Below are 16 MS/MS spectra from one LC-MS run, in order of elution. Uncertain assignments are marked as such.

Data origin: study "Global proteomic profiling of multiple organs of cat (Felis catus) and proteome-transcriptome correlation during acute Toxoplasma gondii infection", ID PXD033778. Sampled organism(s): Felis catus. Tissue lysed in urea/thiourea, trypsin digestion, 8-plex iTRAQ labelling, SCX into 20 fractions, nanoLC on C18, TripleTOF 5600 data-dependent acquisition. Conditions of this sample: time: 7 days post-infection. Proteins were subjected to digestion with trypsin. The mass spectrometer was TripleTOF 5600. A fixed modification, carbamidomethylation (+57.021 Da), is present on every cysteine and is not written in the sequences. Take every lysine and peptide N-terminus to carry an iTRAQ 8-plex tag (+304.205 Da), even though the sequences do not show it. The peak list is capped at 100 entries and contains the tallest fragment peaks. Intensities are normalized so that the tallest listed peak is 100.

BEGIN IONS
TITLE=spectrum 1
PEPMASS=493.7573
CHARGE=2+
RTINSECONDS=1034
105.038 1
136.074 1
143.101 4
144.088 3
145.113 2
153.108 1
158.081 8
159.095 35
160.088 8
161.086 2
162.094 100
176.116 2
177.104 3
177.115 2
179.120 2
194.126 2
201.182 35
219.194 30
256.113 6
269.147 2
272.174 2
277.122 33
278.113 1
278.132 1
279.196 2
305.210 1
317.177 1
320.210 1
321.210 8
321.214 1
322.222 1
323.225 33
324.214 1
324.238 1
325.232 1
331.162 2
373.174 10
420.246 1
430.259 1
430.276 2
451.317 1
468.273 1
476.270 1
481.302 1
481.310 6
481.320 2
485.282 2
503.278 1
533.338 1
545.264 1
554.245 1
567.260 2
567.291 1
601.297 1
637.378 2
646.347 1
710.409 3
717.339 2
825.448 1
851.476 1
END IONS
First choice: unidentified

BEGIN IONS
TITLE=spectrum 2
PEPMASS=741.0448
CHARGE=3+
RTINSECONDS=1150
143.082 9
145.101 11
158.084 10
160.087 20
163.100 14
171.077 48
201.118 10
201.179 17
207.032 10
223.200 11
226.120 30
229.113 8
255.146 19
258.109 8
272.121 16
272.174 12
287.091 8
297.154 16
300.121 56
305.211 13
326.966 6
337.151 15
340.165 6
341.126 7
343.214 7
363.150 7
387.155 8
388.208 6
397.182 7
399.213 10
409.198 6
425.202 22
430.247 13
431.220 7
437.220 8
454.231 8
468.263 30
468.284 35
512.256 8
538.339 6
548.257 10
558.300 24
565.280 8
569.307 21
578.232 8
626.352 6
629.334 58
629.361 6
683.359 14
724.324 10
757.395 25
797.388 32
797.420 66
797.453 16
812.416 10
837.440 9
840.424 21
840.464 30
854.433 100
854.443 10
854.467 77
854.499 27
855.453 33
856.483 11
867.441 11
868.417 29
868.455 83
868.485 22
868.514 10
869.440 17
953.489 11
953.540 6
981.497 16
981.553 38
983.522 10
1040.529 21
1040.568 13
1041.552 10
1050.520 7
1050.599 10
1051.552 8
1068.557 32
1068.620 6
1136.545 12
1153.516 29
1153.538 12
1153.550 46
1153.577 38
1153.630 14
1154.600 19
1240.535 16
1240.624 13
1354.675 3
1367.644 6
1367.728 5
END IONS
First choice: no confident match

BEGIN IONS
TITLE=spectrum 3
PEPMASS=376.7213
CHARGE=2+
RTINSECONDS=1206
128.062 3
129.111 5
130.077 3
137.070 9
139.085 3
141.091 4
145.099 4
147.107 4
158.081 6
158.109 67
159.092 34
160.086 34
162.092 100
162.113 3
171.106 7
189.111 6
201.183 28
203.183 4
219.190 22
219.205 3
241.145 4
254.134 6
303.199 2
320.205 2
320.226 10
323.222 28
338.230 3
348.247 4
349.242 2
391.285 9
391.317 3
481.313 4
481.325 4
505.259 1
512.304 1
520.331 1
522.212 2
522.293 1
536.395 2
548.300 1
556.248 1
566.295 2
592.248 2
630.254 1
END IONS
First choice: unidentified

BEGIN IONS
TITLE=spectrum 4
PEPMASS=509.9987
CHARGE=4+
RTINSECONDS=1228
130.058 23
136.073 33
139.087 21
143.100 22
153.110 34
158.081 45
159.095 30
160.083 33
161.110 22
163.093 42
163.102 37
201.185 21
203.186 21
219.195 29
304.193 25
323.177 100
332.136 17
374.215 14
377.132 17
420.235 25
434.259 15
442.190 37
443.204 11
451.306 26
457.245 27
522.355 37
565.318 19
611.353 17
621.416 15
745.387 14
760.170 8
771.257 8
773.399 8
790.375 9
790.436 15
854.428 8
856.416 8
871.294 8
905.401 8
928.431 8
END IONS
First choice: unknown

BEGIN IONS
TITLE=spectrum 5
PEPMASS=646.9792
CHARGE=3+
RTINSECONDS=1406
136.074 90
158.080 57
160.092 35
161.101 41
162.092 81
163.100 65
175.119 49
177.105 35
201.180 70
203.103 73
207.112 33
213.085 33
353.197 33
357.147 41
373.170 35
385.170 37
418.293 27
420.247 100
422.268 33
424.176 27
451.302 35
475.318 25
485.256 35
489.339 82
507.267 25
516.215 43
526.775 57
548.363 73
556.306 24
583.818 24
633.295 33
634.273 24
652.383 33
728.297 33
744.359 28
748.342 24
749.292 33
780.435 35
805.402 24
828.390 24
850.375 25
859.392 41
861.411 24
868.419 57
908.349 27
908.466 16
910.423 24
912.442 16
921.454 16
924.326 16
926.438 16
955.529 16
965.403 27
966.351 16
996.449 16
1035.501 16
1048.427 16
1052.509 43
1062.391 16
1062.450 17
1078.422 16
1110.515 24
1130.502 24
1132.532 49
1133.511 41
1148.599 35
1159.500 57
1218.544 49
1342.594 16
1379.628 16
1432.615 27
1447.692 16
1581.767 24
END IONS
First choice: IAYQPPSEDSDQER
Certainty: toss-up, 55%
Other contenders: none of these, toss-up, 45%
Peak identities: 136.07 [immonium Y] | 175.12 [y1] | 418.29 [b1] | 489.34 [b2] | 634.27 [y5] | 749.29 [y6] | 1062.45 [y9] | 1159.50 [y10] | 1432.62 [y12-18]

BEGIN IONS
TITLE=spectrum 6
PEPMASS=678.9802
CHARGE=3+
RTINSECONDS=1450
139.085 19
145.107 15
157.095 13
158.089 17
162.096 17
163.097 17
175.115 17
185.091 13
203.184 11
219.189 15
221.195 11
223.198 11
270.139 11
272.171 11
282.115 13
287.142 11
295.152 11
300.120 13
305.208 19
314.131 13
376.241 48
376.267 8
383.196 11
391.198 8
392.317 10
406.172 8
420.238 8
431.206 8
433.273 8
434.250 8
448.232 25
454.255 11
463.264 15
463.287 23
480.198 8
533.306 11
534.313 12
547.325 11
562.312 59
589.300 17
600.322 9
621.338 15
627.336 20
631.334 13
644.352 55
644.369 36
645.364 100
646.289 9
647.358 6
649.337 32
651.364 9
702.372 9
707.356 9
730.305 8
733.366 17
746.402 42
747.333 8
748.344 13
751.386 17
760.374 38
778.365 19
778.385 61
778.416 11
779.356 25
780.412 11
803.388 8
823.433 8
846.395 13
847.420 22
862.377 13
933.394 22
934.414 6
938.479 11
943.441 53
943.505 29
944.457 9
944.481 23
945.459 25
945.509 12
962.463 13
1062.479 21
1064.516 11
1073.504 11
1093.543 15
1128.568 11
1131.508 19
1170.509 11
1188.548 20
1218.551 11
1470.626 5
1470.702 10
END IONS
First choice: unidentified

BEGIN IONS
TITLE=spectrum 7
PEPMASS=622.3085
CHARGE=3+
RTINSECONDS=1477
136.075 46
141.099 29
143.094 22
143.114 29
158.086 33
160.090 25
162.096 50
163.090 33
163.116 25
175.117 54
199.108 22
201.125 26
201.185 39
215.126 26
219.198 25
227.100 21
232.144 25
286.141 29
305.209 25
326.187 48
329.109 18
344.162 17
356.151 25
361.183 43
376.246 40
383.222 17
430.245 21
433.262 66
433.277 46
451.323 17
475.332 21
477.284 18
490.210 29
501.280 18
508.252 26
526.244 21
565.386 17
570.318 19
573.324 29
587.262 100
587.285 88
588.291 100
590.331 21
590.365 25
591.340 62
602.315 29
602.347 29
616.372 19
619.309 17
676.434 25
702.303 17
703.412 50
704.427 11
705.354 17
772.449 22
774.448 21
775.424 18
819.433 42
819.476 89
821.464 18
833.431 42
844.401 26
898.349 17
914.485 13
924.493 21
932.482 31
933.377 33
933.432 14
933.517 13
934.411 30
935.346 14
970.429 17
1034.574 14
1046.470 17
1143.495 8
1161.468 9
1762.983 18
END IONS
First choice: QTGLDIGSSDPEEGR
Certainty: near certain, 98%
Other contenders: -
Peak identities: 175.12 [y1] | 232.14 [y2] | 344.16 [y3-17] | 361.18 [y3] | 433.28 [b1] | 573.32 [b3-18] | 587.29 [y5] | 591.34 [b3] | 702.30 [y6] | 704.43 [b4] | 933.38 [y9] | 1046.47 [y10] | 1143.50 [y11-18]

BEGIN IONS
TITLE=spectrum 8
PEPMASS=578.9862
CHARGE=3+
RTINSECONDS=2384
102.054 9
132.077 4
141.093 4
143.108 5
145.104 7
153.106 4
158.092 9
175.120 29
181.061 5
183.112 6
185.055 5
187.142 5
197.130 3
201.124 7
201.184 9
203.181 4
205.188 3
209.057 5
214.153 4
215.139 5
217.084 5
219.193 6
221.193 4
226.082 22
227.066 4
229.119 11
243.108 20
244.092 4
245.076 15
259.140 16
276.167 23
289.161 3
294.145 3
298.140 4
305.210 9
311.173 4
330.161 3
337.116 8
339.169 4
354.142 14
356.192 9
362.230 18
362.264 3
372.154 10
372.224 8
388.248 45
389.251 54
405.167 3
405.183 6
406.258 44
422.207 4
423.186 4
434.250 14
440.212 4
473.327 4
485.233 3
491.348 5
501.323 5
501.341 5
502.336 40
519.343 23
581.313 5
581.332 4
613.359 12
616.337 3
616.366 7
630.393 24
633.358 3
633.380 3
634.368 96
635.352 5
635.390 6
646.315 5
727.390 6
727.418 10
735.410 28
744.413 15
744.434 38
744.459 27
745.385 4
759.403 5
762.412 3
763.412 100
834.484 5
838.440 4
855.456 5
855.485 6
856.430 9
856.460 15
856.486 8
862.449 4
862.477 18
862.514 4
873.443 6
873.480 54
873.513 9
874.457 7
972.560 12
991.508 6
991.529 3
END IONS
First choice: no reliable match

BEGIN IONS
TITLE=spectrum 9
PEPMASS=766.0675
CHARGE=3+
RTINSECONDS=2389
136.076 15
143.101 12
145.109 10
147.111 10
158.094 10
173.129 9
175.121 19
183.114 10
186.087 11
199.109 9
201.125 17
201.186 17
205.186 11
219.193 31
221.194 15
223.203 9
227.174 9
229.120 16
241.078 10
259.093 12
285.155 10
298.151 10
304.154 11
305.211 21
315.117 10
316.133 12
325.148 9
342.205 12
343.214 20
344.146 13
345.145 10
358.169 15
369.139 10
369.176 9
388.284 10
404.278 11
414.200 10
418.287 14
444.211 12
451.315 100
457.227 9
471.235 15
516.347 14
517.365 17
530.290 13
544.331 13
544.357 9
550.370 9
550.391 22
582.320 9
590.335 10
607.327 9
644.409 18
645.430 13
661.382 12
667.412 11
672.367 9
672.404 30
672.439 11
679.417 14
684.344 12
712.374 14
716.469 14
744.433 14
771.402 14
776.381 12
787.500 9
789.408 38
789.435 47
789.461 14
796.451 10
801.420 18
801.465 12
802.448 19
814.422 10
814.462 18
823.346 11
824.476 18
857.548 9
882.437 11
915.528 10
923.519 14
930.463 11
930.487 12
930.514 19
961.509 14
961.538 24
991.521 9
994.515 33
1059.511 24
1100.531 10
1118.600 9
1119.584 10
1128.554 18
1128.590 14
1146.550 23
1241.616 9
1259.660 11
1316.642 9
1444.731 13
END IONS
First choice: none found

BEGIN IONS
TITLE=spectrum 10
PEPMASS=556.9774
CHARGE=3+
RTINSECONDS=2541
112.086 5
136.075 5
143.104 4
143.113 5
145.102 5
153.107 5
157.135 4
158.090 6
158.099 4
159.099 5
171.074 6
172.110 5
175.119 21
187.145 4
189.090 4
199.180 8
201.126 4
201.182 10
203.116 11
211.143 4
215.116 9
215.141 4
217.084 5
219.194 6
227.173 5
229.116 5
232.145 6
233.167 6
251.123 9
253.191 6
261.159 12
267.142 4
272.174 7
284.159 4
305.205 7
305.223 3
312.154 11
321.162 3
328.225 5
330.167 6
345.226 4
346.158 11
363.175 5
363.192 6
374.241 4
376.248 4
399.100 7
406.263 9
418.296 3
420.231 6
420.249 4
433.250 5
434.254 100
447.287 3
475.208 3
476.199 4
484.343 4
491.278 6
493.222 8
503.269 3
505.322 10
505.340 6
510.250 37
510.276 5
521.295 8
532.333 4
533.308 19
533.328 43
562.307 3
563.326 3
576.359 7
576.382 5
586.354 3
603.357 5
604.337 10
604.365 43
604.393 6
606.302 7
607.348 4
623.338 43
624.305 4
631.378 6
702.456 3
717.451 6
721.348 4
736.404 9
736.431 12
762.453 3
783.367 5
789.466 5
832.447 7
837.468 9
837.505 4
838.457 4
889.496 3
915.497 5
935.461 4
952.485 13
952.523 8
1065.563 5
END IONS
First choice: no reliable match

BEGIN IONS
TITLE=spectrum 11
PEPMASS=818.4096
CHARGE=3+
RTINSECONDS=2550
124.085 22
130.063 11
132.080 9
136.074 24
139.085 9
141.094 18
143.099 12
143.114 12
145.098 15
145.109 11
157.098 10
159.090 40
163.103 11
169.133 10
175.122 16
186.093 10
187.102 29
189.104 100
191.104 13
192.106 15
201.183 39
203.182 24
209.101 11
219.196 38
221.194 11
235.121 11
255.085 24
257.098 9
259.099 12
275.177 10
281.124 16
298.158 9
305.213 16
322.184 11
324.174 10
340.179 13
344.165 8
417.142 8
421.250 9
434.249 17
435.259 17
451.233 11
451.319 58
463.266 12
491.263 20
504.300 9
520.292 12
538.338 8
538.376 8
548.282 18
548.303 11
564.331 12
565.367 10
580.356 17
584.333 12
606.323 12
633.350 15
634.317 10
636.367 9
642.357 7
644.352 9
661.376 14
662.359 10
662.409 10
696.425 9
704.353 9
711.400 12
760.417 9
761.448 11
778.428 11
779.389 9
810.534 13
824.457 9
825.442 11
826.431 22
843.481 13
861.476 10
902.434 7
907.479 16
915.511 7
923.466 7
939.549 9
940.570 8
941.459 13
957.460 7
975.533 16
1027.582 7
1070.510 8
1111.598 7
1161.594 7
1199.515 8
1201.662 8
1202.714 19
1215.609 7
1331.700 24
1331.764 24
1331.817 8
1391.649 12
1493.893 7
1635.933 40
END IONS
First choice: unassigned

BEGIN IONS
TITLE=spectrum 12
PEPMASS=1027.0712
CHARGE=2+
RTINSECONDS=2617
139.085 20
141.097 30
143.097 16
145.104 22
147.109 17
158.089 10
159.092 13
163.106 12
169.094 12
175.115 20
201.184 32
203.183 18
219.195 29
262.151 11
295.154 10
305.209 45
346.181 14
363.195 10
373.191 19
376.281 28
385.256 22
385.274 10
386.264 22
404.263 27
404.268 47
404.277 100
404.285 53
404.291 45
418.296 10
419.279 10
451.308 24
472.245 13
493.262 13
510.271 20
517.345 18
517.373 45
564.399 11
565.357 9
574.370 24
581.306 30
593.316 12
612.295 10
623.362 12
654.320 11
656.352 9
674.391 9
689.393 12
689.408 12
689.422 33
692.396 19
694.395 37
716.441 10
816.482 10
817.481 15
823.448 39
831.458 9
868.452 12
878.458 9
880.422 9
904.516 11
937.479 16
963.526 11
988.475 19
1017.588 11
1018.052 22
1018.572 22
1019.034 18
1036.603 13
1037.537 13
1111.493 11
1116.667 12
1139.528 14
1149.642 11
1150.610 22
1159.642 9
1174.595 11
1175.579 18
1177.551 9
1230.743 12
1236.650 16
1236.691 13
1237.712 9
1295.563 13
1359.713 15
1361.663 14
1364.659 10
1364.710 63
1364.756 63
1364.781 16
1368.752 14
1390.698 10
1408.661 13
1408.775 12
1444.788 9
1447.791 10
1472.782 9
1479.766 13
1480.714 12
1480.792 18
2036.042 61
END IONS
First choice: VIGNQSLVNELAFTSR with an M+1 precursor
Certainty: very likely, 90%
Other contenders: -
Peak identities: 262.15 [y2] | 363.20 [y3] | 376.28 [a1] | 404.28 [b1] | 510.27 [y4] | 517.37 [b2] | 581.31 [y5] | 694.40 [y6] | 816.48 [b5] | 817.48 [b5 iso1] | 937.48 [y8] | 1018.05 [p-17^2] | 1149.64 [y10] | 1236.65 [y11] | 1364.71 [y12]

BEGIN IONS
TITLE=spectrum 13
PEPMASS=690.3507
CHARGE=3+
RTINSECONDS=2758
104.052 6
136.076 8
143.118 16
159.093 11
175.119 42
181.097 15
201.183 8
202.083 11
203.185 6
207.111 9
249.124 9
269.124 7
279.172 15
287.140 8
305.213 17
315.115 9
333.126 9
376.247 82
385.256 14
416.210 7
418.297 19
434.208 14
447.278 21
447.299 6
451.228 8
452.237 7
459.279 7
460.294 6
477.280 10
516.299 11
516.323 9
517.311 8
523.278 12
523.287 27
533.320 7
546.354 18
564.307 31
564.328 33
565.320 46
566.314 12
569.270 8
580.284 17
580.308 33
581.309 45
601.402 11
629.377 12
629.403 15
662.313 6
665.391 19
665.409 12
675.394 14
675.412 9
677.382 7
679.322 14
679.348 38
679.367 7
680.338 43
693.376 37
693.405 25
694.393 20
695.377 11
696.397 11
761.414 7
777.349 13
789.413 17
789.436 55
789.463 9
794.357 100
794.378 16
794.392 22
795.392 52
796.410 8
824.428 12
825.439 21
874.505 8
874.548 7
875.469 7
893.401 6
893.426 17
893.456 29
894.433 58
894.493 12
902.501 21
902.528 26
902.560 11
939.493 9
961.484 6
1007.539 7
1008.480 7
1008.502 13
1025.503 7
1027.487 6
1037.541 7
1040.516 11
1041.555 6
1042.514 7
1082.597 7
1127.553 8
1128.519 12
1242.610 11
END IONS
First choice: no peptide assigned

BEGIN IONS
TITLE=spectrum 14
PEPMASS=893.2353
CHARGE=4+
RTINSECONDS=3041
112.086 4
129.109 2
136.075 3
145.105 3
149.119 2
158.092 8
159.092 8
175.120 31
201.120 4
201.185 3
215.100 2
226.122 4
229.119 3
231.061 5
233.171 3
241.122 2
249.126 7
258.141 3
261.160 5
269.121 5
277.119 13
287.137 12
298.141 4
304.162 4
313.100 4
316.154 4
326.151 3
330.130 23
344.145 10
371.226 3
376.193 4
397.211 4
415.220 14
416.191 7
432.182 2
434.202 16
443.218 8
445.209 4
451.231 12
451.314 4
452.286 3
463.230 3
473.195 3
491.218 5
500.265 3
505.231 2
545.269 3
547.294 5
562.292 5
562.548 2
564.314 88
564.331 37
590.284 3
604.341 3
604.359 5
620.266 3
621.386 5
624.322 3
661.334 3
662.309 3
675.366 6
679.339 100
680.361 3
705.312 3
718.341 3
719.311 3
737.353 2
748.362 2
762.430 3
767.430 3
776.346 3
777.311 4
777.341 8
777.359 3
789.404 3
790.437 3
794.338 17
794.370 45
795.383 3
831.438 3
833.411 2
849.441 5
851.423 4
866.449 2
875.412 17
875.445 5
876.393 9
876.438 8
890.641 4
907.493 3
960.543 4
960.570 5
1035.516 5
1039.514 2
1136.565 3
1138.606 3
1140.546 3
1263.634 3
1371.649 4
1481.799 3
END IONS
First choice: no peptide assigned
A peptide near this m/z would explain some peaks: GLEWLGYWSGSTSYNPAFQGR [z=3] - 175.12 [y1] | 604.36 [b3] | 789.40 [y7] | 790.44 [b4] | 960.54 [b6] | 1140.55 [y10]

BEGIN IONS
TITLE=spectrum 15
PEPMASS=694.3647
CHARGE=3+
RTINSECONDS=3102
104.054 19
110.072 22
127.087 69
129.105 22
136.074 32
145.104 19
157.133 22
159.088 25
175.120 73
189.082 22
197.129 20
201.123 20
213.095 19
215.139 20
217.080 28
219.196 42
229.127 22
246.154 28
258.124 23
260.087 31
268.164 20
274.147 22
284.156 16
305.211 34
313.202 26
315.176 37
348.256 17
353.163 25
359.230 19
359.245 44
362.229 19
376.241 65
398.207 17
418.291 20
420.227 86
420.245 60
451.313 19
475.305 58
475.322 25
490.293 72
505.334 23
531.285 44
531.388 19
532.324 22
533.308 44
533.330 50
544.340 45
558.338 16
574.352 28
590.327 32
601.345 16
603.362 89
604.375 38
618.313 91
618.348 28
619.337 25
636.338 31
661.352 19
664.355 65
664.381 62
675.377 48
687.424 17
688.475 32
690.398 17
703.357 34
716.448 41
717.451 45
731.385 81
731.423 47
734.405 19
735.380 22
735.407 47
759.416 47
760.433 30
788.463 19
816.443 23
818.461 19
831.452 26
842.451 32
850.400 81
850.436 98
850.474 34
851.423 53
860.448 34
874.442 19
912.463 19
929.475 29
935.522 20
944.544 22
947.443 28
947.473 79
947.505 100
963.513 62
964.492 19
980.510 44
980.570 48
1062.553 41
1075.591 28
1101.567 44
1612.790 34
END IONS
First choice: no confident match

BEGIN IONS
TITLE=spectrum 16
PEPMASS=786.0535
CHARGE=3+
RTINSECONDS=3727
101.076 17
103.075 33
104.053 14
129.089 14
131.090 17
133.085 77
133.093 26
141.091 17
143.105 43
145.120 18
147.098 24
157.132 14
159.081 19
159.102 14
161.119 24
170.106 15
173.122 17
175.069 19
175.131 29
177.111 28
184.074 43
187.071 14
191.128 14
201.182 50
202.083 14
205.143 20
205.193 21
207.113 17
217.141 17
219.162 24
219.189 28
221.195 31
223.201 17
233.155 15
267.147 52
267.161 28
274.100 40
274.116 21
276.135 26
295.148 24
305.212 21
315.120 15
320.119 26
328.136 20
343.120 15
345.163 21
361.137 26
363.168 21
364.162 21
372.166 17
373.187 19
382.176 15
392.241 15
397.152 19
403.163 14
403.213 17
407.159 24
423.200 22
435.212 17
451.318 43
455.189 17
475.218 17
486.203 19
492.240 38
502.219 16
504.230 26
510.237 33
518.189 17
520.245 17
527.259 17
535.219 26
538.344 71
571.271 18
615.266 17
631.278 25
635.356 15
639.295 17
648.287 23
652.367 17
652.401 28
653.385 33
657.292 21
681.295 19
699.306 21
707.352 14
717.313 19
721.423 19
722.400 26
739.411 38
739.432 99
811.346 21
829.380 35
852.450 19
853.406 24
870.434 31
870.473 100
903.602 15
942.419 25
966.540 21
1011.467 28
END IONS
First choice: no confident match